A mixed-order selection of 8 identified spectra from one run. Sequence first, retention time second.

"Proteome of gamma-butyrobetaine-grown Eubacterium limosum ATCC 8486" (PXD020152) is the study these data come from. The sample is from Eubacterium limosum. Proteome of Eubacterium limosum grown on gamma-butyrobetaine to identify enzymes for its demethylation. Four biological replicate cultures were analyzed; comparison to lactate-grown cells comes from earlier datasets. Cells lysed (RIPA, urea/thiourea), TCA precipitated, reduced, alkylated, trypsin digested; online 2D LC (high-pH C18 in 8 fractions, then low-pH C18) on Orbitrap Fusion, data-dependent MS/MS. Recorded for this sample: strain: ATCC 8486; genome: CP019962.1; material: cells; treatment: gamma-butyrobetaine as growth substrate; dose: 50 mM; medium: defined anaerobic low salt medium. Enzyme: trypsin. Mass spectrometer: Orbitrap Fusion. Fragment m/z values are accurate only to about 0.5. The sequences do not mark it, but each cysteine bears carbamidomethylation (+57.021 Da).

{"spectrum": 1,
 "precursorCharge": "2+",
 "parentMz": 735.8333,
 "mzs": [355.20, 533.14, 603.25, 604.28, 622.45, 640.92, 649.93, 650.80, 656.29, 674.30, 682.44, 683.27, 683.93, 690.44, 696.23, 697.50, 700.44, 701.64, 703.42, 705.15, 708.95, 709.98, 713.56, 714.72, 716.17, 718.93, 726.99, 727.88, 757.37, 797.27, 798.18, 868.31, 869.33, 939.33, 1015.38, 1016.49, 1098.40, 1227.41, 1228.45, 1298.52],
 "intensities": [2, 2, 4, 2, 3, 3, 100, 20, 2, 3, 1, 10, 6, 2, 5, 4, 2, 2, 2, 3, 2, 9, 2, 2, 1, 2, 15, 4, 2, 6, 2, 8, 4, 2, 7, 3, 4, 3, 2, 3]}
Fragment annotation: 533.14 is y4 | 696.23 is y5 | 797.27 is y6 | 868.31 is y7 | 1015.38 is y8 | 1298.52 is y11 | 649.93 is y11^2+ | 603.25 is b6 | 674.30 is b7 | 1098.40 is b10 | 1227.41 is b11 | 355.20 is y3-18 | 640.92 is y11-18^2+ | 656.29 is b7-18 | 726.99 is p-18^2+ | 604.28 is b6 isotope | 798.18 is y6 isotope | 869.33 is y7 isotope | 1016.49 is y8 isotope | 1228.45 is b11 isotope
Candidate sequences: {"ATPDAFATYCEPK": "confident"}
Retention time: 27.1 min

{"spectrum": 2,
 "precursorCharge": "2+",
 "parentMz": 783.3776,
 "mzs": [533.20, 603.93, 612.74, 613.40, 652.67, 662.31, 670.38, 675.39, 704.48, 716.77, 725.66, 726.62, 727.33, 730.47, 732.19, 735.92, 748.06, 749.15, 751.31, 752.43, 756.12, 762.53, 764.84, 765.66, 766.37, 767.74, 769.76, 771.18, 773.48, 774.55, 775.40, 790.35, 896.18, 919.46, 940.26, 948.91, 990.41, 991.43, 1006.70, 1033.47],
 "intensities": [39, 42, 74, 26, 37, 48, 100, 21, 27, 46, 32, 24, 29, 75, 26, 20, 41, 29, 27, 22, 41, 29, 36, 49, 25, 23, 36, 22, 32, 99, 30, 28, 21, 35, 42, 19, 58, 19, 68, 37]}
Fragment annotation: 533.20 is y4 | 662.31 is y5 | 790.35 is y6 | 919.46 is y7 | 990.41 is y8 | 612.74 is y10^2+ | 670.38 is y11^2+ | 1033.47 is b9 | 774.55 is p-18^2+ | 991.43 is y8 isotope
Candidate sequences: {"LLDSFAEKENRED": "confident"}
Retention time: 24.8 min

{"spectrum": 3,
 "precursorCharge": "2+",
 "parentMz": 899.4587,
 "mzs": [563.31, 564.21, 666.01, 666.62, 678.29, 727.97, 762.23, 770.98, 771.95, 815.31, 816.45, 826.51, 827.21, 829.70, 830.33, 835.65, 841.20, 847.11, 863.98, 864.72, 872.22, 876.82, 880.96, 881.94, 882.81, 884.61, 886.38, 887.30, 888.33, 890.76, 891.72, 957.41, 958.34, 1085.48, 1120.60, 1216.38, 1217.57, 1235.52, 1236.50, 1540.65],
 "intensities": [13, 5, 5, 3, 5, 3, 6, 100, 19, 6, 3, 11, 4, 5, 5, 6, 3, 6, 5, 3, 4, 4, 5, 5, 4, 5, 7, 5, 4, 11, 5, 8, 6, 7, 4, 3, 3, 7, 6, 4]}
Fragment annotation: 563.31 is y5 | 678.29 is y6 | 815.31 is y7 | 886.38 is y8 | 957.41 is y9 | 1085.48 is y10 | 1540.65 is y14 | 770.98 is y14^2+ | 1120.60 is b10 | 1235.52 is b11 | 826.51 is y15-18^2+ | 816.45 is y7 isotope | 958.34 is y9 isotope | 1236.50 is b11 isotope
Candidate sequences: {"KEPLNMQAAHDFIGAR": "confident"}
Retention time: 27.2 min

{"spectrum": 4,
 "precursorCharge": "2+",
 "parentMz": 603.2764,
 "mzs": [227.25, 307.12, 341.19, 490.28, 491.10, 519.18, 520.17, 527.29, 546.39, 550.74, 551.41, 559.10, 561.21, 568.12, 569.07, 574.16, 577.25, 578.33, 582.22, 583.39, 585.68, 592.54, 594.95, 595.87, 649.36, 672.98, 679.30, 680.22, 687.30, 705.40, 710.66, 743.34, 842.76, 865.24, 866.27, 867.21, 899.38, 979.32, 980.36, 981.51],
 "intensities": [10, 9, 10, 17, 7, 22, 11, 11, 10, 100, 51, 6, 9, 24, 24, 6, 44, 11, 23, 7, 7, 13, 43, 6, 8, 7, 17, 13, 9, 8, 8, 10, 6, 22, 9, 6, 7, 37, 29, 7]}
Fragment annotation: 307.12 is y2 | 519.18 is y4 | 679.30 is y5 | 865.24 is y6 | 979.32 is y7 | 490.28 is y7^2+ | 227.25 is b2 | 341.19 is b3 | 527.29 is b4 | 687.30 is b5 | 899.38 is b7 | 866.27 is y6 isotope | 980.36 is y7 isotope
Candidate sequences: {"IINWCPDCK": "confident"}
Retention time: 27.3 min

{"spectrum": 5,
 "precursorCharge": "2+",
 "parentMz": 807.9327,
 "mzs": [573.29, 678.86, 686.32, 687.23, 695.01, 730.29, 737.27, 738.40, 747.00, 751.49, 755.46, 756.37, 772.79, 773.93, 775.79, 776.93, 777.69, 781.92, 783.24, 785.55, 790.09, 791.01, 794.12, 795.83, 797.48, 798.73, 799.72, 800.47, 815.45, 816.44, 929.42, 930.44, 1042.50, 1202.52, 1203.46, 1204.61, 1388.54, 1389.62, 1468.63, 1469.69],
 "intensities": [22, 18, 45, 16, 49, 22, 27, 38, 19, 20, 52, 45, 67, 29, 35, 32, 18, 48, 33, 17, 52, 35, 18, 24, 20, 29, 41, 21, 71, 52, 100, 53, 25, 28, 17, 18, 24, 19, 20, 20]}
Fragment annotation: 815.45 is y8 | 929.42 is y9 | 1042.50 is y10 | 1202.52 is y11 | 1388.54 is y13 | 695.01 is y13^2+ | 751.49 is y14^2+ | 573.29 is b5 | 686.32 is b6 | 1468.63 is b14 | 798.73 is p-18^2+ | 687.23 is b6 isotope | 930.44 is y9 isotope | 1203.46 is y11 isotope | 1389.62 is y13 isotope | 1469.69 is b14 isotope
Candidate sequences: {"IIGECINPTTNAALK": "confident"}
Retention time: 28.0 min

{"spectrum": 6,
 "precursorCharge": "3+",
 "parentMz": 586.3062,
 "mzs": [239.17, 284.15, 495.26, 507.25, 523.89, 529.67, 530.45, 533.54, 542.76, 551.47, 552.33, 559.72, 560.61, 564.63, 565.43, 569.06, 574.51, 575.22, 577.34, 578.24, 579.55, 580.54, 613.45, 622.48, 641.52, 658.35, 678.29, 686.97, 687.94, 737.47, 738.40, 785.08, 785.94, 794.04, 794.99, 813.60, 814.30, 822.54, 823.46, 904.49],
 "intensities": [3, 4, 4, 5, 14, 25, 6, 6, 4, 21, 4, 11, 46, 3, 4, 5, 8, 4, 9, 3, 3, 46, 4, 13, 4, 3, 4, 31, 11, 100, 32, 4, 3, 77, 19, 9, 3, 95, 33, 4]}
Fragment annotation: 495.26 is y4 | 658.35 is y5 | 507.25 is y8^2+ | 622.48 is y10^2+ | 686.97 is y11^2+ | 737.47 is y12^2+ | 794.04 is y13^2+ | 529.67 is y13^3+ | 822.54 is y14^2+ | 284.15 is b3 | 813.60 is y14-18^2+ | 580.54 is p-18^3+
Candidate sequences: {"LGLTEDDLELYGKYK": "confident"}
Retention time: 31.0 min

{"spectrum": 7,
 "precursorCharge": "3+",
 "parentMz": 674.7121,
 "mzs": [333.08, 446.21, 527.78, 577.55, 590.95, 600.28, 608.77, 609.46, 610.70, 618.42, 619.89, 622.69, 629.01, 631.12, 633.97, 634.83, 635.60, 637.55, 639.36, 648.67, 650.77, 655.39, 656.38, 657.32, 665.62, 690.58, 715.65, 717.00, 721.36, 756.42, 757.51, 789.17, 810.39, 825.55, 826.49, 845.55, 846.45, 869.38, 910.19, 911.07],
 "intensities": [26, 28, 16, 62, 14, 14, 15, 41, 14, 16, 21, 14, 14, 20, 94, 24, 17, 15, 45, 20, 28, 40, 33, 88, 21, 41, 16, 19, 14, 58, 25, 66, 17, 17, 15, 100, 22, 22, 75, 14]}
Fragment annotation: 333.08 is y3 | 446.21 is y4 | 609.46 is y5 | 756.42 is y6 | 869.38 is y7 | 648.67 is y11^2+ | 825.55 is b7 | 577.55 is b10^2+ | 633.97 is b11^2+ | 789.17 is b13^2+ | 845.55 is b14^2+ | 910.19 is b15^2+ | 757.51 is y6 isotope
Candidate sequences: {"KLLEELVAQELFYLEGK": "confident"}
Retention time: 41.5 min

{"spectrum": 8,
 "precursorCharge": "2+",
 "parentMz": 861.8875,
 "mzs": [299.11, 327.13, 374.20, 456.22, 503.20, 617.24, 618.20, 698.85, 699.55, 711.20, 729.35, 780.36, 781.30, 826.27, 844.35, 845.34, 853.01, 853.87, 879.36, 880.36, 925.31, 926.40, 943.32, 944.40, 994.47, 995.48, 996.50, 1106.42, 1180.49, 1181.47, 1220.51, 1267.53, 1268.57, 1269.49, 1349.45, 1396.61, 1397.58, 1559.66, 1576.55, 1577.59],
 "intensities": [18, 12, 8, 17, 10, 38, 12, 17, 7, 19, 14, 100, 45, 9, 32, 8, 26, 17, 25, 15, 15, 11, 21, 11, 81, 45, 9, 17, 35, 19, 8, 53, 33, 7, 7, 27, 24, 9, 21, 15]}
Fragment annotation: 374.20 is y3 | 503.20 is y4 | 617.24 is y5 | 780.36 is y6 | 879.36 is y7 | 994.47 is y8 | 1180.49 is y9 | 1267.53 is y10 | 1396.61 is y11 | 698.85 is y11^2+ | 1559.66 is y12 | 327.13 is b2 | 456.22 is b3 | 729.35 is b5 | 844.35 is b6 | 943.32 is b7 | 1106.42 is b8 | 1220.51 is b9 | 1349.45 is b10 | 1576.55 is b12 | 711.20 is b5-18 | 826.27 is b6-18 | 925.31 is b7-18 | 299.11 is a2 | 853.01 is p-18^2+ | 618.20 is y5 isotope | 781.30 is y6 isotope | 845.34 is b6 isotope | 880.36 is y7 isotope | 944.40 is b7 isotope | 995.48 is y8 isotope | 1181.47 is y9 isotope | 1268.57 is y10 isotope | 1397.58 is y11 isotope | 1577.59 is b12 isotope
Candidate sequences: {"YYESWDVYNEQVK": "confident"}
Retention time: 30.2 min